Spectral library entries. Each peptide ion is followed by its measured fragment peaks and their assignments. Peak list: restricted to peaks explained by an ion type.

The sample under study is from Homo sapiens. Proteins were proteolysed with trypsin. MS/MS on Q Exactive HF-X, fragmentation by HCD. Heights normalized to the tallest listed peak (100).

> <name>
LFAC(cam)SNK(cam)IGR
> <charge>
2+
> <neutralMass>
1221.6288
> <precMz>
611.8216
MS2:
120.081 52 = F immonium
133.043 11 = C(cam) immonium
175.119 12 = y1
232.141 22 = y2
233.165 65 = a2
261.159 46 = b2
345.225 12 = y3
446.225 17 = y7²⁺
481.745 44 = y8²⁺
530.344 10 = y4
555.282 42 = y9²⁺
644.385 14 = y5
731.419 38 = y6
891.443 42 = y7
962.481 100 = y8
END
Certainty: 90%